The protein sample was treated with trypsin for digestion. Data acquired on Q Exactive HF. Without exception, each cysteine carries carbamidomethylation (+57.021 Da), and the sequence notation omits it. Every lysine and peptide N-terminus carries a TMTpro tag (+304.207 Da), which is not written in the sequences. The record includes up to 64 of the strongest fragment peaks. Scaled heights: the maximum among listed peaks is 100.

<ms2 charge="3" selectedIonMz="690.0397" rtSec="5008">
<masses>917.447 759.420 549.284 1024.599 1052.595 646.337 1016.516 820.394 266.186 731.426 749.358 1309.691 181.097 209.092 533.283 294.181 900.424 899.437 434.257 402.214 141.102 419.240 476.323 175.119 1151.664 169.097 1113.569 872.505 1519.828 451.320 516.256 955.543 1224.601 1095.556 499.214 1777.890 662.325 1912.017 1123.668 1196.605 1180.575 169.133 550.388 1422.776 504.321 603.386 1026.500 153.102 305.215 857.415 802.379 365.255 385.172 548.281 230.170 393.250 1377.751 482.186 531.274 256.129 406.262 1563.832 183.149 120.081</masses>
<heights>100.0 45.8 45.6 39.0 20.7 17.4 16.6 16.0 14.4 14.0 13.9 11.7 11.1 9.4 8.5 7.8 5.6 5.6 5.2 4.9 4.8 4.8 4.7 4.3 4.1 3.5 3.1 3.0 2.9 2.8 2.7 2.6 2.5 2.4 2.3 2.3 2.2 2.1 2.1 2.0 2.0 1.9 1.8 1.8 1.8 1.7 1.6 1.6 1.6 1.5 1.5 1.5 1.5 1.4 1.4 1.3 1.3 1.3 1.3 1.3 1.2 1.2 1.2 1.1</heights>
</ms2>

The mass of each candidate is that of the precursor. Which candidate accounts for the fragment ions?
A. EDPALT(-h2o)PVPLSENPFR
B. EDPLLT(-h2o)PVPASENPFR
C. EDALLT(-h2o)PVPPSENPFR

The peptide is EDPLLT(-h2o)PVPASENPFR (B).

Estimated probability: 85%
Assigned peaks:
120.08  Imm-F
141.10  internal PA-CO
153.10  internal T(-h2o)P-CO
169.10  internal PA
175.12  y1
181.10  internal T(-h2o)P
256.13  internal PAS
294.18  internal LT(-h2o)P
305.22  cleaved tag
385.17  internal PASE
393.25  internal LT(-h2o)PV
402.21  y3-NH3
406.26  a1
419.24  y3
434.26  b1
499.21  internal PASEN
504.32  internal PLLT(-h2o)P
516.26  y4-NH3
531.27  b2-H2O
533.28  y4
548.28  y10-H2O++
549.28  b2
603.39  internal PLLT(-h2o)PV
646.34  b3
662.33  y5
731.43  a4
749.36  y6
759.42  b4
802.38  y7-H2O
820.39  y7
872.51  b5
899.44  y8-H2O
900.42  y8-NH3
917.45  y8
955.54  b6
1016.52  y9
1024.60  a7
1052.60  b7
1095.56  y10-H2O
1113.57  y10
1123.67  a8
1151.66  b8
1196.61  y11
1309.69  y12
1422.78  y13
1519.83  y14